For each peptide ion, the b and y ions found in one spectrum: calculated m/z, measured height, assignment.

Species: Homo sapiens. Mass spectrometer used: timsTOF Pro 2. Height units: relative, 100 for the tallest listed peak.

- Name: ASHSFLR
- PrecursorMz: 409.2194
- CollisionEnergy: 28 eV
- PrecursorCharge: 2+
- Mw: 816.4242
mass/charge	INTENSITY	ion
288.203	30	y2
435.271	60	y3
522.303	38	y4
659.362	100	y5
746.394	52	y6
END

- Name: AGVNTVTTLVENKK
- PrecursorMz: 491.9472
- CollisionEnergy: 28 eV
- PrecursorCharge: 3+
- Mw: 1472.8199
mass/charge	INTENSITY	ion
228.134	32	b3
275.208	35	y2
309.184	33	y5^2
342.177	27	b4
365.727	29	y6^2
389.251	56	y3
416.250	31	y7^2
443.225	56	b5
466.774	56	y8^2
516.308	46	y9^2
518.293	48	y4
542.293	20	b6
566.832	58	y10^2
617.362	89	y5
623.854	90	y11^2
643.341	12	b7
664.364	22	b13^2
673.388	15	y12^2
701.899	25	y13^2
730.446	24	y6
744.389	17	b8
831.493	100	y7
932.541	94	y8
1031.609	39	y9
1132.657	38	y10
1246.700	15	y11
END

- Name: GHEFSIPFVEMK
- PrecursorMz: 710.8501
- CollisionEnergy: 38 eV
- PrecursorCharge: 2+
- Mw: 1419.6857
mass/charge	INTENSITY	ion
278.153	32	y2
324.130	98	b3
407.196	38	y3
471.199	31	b4
506.264	46	y4
558.231	33	b5
653.333	16	y5
671.315	100	b6
750.385	56	y6
863.470	6	y7
915.436	15	b8
950.502	51	y8
1014.504	21	b9
1097.570	62	y9
1143.547	58	b10
1226.613	22	y10
1274.587	43	b11
END

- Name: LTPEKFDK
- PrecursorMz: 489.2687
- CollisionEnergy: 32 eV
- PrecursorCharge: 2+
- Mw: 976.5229
mass/charge	INTENSITY	ion
409.208	73	y3
537.303	63	y4
666.346	32	y5
763.398	100	y6
864.446	30	y7
END

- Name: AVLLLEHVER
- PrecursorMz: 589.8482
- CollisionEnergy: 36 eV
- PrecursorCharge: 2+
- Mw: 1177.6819
mass/charge	INTENSITY	ion
284.197	26	b3
304.162	43	y2
397.281	67	b4
403.230	26	y3
510.365	15	b5
540.289	43	y4
669.331	100	y5
782.416	85	y6
895.500	88	y7
1008.584	49	y8
END

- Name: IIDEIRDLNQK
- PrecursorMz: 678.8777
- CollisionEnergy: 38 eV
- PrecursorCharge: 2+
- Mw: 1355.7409
mass/charge	INTENSITY	ion
342.202	62	b3
471.245	16	b4
502.298	38	y4
740.430	64	b6
773.426	51	y6
855.457	92	b7
886.510	42	y7
968.541	30	b8
1015.553	34	y8
1082.584	10	b9
1130.580	100	y9
1210.643	7	b10
1243.664	36	y10
END

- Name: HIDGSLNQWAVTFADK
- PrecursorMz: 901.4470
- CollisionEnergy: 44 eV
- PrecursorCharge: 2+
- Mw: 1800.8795
mass/charge	INTENSITY	ion
251.150	56	b2
333.177	43	y3
366.177	74	b3
510.231	44	b5
581.293	100	y5
623.315	59	b6
737.358	70	b7
751.398	27	y7
865.416	40	b8
937.478	47	y8
1051.496	52	b9
1065.536	57	y9
1122.533	31	b10
1179.579	62	y10
1221.601	56	b11
1379.695	62	y12
1436.717	35	y13
1664.828	23	y15
END

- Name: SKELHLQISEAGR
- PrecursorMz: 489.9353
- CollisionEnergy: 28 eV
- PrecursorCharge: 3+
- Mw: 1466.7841
mass/charge	INTENSITY	ion
303.178	29	y3
345.177	22	b3
418.735	65	b7^2
432.220	39	y4
458.261	33	b4
475.277	27	b8^2
505.773	48	y9^2
519.252	73	y5
562.315	37	y10^2
583.314	40	b10^2
595.320	46	b5
626.836	79	y11^2
632.336	45	y6
690.883	100	y12^2
708.404	19	b6
760.395	47	y7
836.462	14	b7
873.479	28	y8
949.547	23	b8
1010.538	25	y9
1123.622	19	y10
END

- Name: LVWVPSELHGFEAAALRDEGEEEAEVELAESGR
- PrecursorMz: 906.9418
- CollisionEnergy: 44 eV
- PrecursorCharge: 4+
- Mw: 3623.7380
mass/charge	INTENSITY	ion
319.172	45	y3
399.239	78	b3
448.215	100	y4
498.307	61	b4
519.252	74	y5
632.336	84	y6
633.338	84	b11^2
761.379	58	y7
804.414	54	b15^2
860.447	18	y8
989.490	27	y9
996.521	69	b18^2
1089.553	78	b20^2
1116.025	58	y21^2
1254.080	47	y23^2
1283.116	63	b23^2
1318.612	26	y12
1318.635	70	b24^2
1351.120	47	y25^2
1383.156	63	b25^2
1497.212	9	b27^2
END

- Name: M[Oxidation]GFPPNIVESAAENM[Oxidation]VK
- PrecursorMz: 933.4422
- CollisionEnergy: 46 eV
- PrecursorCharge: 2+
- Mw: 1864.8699
mass/charge	INTENSITY	ion
205.064	84	b2
352.133	100	b3
449.185	56	b4
507.260	82	y4
636.302	66	y5
660.281	55	b6
707.339	51	y6
773.365	63	b7
778.376	56	y7
865.408	55	y8
872.433	78	b8
994.451	61	y9
1001.476	10	b9
1093.519	56	y10
1206.604	10	y11
1320.646	80	y12
1417.699	78	y13
1473.668	63	b14
1514.752	82	y14
END

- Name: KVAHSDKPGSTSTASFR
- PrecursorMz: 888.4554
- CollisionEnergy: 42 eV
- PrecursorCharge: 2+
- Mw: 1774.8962
mass/charge	INTENSITY	ion
299.208	32	b3
638.326	99	b6
766.421	83	b7
1010.490	100	y10
1138.585	20	y11
1253.612	61	y12
1340.644	15	y13
1647.808	20	y16
END